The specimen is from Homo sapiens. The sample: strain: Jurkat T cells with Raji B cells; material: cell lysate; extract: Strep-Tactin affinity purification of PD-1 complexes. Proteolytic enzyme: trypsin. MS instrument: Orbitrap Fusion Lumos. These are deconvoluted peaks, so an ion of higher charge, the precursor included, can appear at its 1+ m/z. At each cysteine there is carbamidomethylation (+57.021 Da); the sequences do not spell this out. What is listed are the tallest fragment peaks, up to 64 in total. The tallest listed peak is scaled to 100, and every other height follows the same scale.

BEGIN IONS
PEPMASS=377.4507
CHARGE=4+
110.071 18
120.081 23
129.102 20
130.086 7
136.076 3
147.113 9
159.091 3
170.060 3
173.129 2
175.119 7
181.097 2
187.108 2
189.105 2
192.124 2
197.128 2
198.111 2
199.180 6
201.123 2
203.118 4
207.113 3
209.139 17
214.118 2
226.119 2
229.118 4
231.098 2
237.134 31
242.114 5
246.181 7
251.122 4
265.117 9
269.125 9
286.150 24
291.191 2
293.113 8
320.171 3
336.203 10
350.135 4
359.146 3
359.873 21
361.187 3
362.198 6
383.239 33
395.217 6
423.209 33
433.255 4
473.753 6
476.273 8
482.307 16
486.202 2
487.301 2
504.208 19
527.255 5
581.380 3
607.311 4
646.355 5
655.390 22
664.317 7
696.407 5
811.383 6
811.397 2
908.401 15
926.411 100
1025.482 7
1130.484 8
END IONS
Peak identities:
926.411: b8
383.239: y3
423.209: b3
237.134: VH internal
286.150: b2
120.081: immonium F
129.102: y1-H2O
504.208: PGSFD internal
110.071: immonium H
209.139: VH-CO internal
482.307: y4
908.401: b8-H2O
336.203: VVH internal
147.113: y1
269.125: b2-NH3
246.181: y2
664.317: b6
130.086: y1-NH3
1025.482: b9
395.217: a3
811.383: b7
362.198: y10³⁺
242.114: PGS internal
696.407: y6
350.135: SFD internal
581.380: y5
192.124: y3²⁺
291.191: y5²⁺
Shortlist:
- ERHPGSFDVVHVK, 99%
Formula: C67H103N21O19; Monoisotopic mass: 1505.7739 Da; Share of listed intensity explained: 72%; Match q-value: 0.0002; Residues whose order the peaks leave open: E1-R2, P4-S6